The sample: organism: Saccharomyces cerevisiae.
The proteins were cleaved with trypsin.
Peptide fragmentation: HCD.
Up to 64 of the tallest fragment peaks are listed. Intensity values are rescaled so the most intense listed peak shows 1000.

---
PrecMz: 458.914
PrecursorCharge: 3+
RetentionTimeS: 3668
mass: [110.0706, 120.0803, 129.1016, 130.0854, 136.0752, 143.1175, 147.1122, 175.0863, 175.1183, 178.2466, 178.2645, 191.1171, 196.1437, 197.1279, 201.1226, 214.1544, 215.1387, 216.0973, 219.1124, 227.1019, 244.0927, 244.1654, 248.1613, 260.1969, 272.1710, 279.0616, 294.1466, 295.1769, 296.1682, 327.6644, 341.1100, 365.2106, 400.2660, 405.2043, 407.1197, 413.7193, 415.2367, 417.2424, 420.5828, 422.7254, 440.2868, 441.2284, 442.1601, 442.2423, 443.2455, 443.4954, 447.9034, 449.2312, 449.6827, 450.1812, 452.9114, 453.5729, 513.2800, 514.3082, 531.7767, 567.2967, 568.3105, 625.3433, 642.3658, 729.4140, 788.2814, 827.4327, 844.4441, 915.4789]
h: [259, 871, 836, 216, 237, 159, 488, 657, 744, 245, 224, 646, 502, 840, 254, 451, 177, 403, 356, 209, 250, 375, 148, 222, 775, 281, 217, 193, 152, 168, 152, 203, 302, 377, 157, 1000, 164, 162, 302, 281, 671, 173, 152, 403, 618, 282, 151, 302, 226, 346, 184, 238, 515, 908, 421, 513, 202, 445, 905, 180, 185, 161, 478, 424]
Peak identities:
y1 +R 175.1183
y2 +P 272.1710
y3 +K 400.2660
y4 +N 514.3082
y5 +Q 642.3658
y6 +W[Oxidation] 844.4441
y6++ 422.7254
y7 +A 915.4789
y8++ +F 531.7767
y9++ +A 567.2967
y5-NH3 625.3433
b3-H2O 295.1769
b4-H2O 442.2423
b5-H2O 513.2800
a2 214.1544
precursor-H2O+++ 452.9114
F immonium 120.0803
Possible peptides:
- QIAFAW[Oxidation]QNKPR: good
Modified residues: oxidation on W6
Explained intensity: 37%
Precursor neutral mass: 1373.720 Da
Stretches of unproven order: Q1-I2